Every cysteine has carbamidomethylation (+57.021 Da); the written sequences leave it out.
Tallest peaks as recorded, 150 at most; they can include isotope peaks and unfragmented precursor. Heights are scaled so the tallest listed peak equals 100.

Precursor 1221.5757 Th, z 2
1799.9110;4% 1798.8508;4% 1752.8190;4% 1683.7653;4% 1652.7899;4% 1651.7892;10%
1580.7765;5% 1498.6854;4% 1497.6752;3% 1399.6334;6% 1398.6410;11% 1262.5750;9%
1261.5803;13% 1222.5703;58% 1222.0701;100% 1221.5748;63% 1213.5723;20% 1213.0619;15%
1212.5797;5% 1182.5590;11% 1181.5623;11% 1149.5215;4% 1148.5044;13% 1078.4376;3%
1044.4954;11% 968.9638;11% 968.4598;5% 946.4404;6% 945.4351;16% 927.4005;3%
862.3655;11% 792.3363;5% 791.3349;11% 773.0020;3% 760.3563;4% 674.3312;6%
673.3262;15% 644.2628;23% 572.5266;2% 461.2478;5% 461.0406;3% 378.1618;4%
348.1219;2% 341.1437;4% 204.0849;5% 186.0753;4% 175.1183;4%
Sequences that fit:
1. [+42.0106]-STFEHFATNAIHVGQSPDQWK	99%
Mods: acetylation on the N-terminus
Calculated monoisotopic mass: 2441.1400 Da
Intensity explained: 90%
Protein: cystathionine gamma-lyase (TRIADDRAFT_36312, B3S3W7)
Location: 2-22
Precursor neutral mass: 2441.137 Da
Residues whose order the peaks leave open: S1-F3, T8-A10, G14-Q15, P17-D18, Q19-K21
Peak identities: 341.1437 = int. PDQ; 378.1618 = b3; 461.2478 = y3; 644.2628 = b5; 673.3262 = y5; 674.3312 = y5+i; 760.3563 = y6; 791.3349 = b6; 792.3363 = b6+i; 862.3655 = b7; 945.4351 = y8; 946.4404 = y8+i; 968.4598 = y17(2+); 1044.4954 = y9; 1148.5044 = b10; 1181.5623 = y10; 1182.5590 = y10+i; 1212.5797 = precursor-18(2+); 1213.0619 = precursor-17(2+); 1213.5723 = precursor-17(2+)+i; 1221.5748 = precursor(2+); 1222.0701 = precursor(2+)+i; 1222.5703 = precursor(2+)+2i; 1261.5803 = b11; 1262.5750 = b11+i; 1398.6410 = b12; 1399.6334 = b12+i; 1497.6752 = b13; 1498.6854 = b13+i; 1580.7765 = y14; 1651.7892 = y15; 1652.7899 = y15+i; 1752.8190 = b16-17; 1798.8508 = y16

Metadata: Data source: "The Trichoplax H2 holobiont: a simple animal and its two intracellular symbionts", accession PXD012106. Sampled organism(s): Trichoplax sp. H2. Experimental condition: material: whole animals. The digestion used trypsin. Tandem mass spectra were obtained on Q Exactive by means of HCD fragmentation.